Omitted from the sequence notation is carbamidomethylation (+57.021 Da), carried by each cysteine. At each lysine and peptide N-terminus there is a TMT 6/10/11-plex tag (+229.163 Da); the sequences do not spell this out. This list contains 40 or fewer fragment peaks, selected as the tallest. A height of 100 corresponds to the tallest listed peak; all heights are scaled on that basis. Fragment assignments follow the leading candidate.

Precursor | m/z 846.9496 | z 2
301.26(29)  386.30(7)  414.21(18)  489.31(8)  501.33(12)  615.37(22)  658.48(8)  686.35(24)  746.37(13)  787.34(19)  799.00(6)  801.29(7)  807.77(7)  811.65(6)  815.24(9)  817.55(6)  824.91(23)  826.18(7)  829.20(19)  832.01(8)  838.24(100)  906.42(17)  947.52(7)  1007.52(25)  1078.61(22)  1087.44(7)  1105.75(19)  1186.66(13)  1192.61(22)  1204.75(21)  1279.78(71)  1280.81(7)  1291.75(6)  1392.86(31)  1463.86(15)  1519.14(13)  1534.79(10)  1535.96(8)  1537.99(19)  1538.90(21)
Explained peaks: y4 489.31 | y7 746.37 | y8 906.42 | y9 1007.52 | y10 1078.61 | y11 1192.61 | y12 1279.78 | y13 1392.86 | b1 301.26 | b2 414.21 | b3 501.33 | b4 615.37 | b5 686.35 | b6 787.34 | b7 947.52 | b9 1105.75 | b10 1204.75 | b11 1291.75 | b9-H2O 1087.44 | b10-H2O 1186.66 | a2 386.30 | a5 658.48 | p-H2O++ 838.24 | y12 isotope 1280.81
Candidate peptides: {"AISNATCGTVSQVR": 0.99}
Modified residues: only the fixed ones | Chemical formula: C66[13C]4H122N21[15N]O24S | Precursor error: +1.1 ppm | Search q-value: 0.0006 | Protein: Importin subunit alpha (PAPYR_148, A0ABQ8UV00) | Taxon: Paratrimastix pyriformis | Peptide ends: one end was not made by the enzyme

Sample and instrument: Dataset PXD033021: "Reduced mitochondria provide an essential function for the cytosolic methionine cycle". The sample derives from Paratrimastix pyriformis. Sample conditions: material: cells; tmt channels: differential centrifugation subcellular fractions (LOPIT). Enzymatic digestion was performed using trypsin. Instrument = Orbitrap Fusion; fragmentation = CID. Low-resolution MS/MS; allow 0.5 m/z on fragment masses.